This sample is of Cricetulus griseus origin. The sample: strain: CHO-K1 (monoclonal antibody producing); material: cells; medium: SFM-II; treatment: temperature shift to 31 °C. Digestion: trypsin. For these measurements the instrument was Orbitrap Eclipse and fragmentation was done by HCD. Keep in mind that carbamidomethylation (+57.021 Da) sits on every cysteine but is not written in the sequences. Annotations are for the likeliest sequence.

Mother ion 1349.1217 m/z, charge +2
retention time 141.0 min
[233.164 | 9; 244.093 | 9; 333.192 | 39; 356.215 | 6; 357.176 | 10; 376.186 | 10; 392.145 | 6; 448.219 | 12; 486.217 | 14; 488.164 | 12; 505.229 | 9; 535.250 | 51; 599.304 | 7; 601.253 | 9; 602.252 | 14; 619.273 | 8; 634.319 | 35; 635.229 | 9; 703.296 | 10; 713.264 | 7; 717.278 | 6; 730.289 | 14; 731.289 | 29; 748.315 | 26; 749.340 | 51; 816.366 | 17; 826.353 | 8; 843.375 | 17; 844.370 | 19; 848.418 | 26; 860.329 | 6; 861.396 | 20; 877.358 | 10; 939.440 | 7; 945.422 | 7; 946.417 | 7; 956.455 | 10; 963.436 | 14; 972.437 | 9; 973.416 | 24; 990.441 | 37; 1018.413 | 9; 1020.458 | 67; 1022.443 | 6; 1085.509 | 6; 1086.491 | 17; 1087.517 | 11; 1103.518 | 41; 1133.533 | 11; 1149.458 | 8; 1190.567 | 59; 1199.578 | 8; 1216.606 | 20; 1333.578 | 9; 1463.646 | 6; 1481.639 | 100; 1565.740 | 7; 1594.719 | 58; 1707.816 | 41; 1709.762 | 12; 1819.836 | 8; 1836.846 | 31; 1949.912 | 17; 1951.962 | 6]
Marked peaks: y2 +WK 333.192; y3 +D 448.219; y4 +S 535.250; y5 +V 634.319; y6 +D 749.340; y7 +V 848.418; y8 +D 963.436; y9 +G 1020.458; y11 +GL 1190.567; y13 +MC 1481.639; y14 +L 1594.719; y15 +L 1707.816; y16 +E 1836.846; y17 +L 1949.912; b3 +IFD 376.186; b4 +E 505.229; b5 +N 619.273; b6 +E 748.315; b7 +L 861.396; b8 +E 990.441; b9 +L 1103.518; b10 +L 1216.606; y8-H2O 945.422; y8-NH3 946.417; y12-NH3 1333.578; y16-NH3 1819.836; b5-NH3 602.252; b6-NH3 731.289; b7-NH3 844.370; b8-H2O 972.437; b8-NH3 973.416; b9-H2O 1085.509; b9-NH3 1086.491; b10-NH3 1199.578; a2 233.164; internal-EN 244.093; internal-LEL 356.215; internal-NEL 357.176; internal-FDE 392.145; internal-ENEL 486.217; internal-DENE 488.164
Peptide: IFDENELELLMCGLGDVDVSDWK
Conf.: 0.99
Other possibilities: none found
Modified residues: only the fixed ones
Calculated monoisotopic mass: 2696.2350 Da
Matched intensity: 82%
Precursor neutral mass: 2696.229 Da